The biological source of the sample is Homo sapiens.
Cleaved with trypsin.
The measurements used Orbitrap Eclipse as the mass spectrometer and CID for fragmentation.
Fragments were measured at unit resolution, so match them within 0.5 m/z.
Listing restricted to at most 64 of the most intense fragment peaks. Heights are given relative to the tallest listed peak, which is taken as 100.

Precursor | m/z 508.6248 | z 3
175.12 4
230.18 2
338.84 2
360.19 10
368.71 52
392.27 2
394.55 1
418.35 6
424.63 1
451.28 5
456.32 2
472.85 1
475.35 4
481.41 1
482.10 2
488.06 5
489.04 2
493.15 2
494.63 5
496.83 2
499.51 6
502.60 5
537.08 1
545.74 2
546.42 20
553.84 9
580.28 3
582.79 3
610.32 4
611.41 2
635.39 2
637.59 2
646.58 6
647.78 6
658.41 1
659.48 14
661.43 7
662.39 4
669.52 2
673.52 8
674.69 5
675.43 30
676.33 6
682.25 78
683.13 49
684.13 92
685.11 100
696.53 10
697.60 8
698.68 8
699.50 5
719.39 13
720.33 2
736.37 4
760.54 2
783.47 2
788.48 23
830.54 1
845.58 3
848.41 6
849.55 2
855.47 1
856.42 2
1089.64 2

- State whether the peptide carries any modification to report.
  Yep: a TMTpro tag on the N-terminus.

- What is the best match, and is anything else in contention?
  [+304.2071]-IGALEGYRGQR
How sure: 0.99

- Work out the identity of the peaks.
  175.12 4 y1+
230.18 2 unknown
338.84 2 unknown
360.19 10 y3+
368.71 52 y6++
392.27 2 unknown
394.55 1 unknown
418.35 6 b1+
424.63 1 unknown
451.28 5 unknown
456.32 2 unknown
472.85 1 unknown
475.35 4 b2+
481.41 1 unknown
482.10 2 unknown
488.06 5 unknown
489.04 2 unknown
493.15 2 unknown
494.63 5 unknown
496.83 2 unknown
499.51 6 unknown
502.60 5 unknown
537.08 1 unknown
545.74 2 unknown
546.42 20 b3+
553.84 9 y10++
580.28 3 unknown
582.79 3 b8++
610.32 4 unknown
611.41 2 unknown
635.39 2 unknown
637.59 2 unknown
646.58 6 unknown
647.78 6 unknown
658.41 1 unknown
659.48 14 b4+
661.43 7 unknown
662.39 4 unknown
669.52 2 unknown
673.52 8 unknown
674.69 5 unknown
675.43 30 b10++
676.33 6 unknown
682.25 78 unknown
683.13 49 unknown
684.13 92 unknown
685.11 100 unknown
696.53 10 unknown
697.60 8 unknown
698.68 8 unknown
699.50 5 unknown
719.39 13 y6-NH3+
720.33 2 y6-NH3+ iso1
736.37 4 y6+
760.54 2 unknown
783.47 2 unknown
788.48 23 b5+
830.54 1 unknown
845.58 3 b6+
848.41 6 y7-NH3+
849.55 2 y7-NH3+ iso1
855.47 1 unknown
856.42 2 unknown
1089.64 2 unknown

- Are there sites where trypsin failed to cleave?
  Missed after R8; count 1.